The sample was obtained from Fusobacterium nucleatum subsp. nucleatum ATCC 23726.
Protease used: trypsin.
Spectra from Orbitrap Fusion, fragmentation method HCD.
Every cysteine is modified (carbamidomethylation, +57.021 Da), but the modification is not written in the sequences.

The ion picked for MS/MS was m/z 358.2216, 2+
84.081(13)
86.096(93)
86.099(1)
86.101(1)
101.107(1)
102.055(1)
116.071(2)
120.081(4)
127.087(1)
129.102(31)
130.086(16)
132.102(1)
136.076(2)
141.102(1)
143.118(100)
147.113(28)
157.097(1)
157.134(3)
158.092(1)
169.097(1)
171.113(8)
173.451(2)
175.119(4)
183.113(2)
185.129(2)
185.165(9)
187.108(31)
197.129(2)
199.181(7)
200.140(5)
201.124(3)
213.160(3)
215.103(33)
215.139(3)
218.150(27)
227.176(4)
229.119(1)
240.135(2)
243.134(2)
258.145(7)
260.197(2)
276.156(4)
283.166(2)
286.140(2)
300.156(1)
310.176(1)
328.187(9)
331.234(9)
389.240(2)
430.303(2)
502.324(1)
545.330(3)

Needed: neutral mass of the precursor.
Subtract 1.00728 from the m/z and multiply the result by 2: 714.429 Da.

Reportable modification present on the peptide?
No, none.

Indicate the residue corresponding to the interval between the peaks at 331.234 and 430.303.
That is a gap of 99.069, so it matches valine (V) (residue mass 99.068).

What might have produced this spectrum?
GIDVLAK (95%)

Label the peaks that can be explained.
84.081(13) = K-17 immonium
86.096(93) = L/I immonium
86.099(1) = ?
86.101(1) = ?
101.107(1) = K immonium
102.055(1) = ?
116.071(2) = ?
120.081(4) = ?
127.087(1) = ?
129.102(31) = y1-18
130.086(16) = y1-17
132.102(1) = ?
136.076(2) = ?
141.102(1) = ?
143.118(100) = a2
147.113(28) = y1
157.097(1) = ?
157.134(3) = internal-LA-28
158.092(1) = ?
169.097(1) = ?
171.113(8) = b2
173.451(2) = ?
175.119(4) = ?
183.113(2) = ?
185.129(2) = internal-LA
185.165(9) = internal-VL-28
187.108(31) = internal-DV-28
197.129(2) = ?
199.181(7) = ?
200.140(5) = y2-18
201.124(3) = y2-17
213.160(3) = internal-VL
215.103(33) = internal-DV
215.139(3) = ?
218.150(27) = y2
227.176(4) = ?
229.119(1) = internal-ID
240.135(2) = ?
243.134(2) = ?
258.145(7) = a3
260.197(2) = ?
276.156(4) = ?
283.166(2) = ?
286.140(2) = b3
300.156(1) = ?
310.176(1) = ?
328.187(9) = internal-IDV
331.234(9) = y3
389.240(2) = ?
430.303(2) = y4
502.324(1) = ?
545.330(3) = y5

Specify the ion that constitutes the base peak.
m/z 143.118 is due to a2, that is, the first 2 residues (GI), charge 1+, minus CO.

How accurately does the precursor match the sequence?
The error is +1.5 ppm, given a calculated m/z of 358.2211.

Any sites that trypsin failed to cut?
There are none.

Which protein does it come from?
Galactose/methyl galactoside import ATP-binding protein MglA (mglA, Q8REE1), residues 430 to 436.